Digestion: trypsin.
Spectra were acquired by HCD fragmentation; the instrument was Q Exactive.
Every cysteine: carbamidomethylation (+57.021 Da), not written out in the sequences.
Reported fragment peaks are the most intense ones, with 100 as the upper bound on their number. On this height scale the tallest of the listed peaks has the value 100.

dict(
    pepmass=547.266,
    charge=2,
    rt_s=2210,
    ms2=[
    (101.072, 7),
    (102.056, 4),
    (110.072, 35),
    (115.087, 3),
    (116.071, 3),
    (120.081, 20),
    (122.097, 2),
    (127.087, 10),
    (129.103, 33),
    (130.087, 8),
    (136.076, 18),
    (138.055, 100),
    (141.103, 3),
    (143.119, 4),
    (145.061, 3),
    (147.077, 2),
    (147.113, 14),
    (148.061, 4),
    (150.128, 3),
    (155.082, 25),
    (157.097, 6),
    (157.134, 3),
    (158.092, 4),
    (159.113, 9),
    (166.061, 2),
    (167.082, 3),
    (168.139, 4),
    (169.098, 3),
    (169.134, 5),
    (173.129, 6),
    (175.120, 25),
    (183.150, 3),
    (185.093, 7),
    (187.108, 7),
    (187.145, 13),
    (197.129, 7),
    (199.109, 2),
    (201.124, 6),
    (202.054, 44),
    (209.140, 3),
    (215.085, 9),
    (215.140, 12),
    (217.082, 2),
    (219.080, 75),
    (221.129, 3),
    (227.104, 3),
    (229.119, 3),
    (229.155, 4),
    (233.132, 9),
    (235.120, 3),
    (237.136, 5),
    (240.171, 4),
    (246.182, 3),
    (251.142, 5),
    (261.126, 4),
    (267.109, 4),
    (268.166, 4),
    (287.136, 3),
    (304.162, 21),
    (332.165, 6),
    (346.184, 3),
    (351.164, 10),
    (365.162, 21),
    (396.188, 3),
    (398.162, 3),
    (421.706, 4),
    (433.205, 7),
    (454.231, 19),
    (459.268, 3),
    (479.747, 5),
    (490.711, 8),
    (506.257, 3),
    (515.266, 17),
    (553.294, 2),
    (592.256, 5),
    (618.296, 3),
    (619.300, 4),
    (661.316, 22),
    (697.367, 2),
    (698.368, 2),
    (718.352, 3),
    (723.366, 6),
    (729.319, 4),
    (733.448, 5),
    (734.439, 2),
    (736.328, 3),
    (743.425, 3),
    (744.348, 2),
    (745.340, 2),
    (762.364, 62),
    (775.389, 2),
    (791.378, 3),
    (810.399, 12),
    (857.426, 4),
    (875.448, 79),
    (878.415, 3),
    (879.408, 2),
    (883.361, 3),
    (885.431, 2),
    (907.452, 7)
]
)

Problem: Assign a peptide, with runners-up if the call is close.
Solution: AM(ox)ITDLEER (confident)

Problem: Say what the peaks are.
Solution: E immonium = 102.06; b2-CH4SO+ = 155.08; y1-NH3+ = 158.09; y1+ = 175.12; b2+ = 219.08; b3-CH4SO+ = 268.17; y2-NH3+ = 287.14; y2+ = 304.16; b3+ = 332.17; parent-CH4SO++ = 515.27; y6-H2O+ = 744.35; y6-NH3+ = 745.34; y6+ = 762.36; y7+ = 875.45

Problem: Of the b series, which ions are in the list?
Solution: b2 and b3.

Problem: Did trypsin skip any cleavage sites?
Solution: Missed sites: 0.

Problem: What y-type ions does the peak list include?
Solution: y1, y2, y6 and y7.

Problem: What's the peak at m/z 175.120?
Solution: The peak at m/z 175.120 is assigned to y1+, which represents the last residue (R), charge 1+.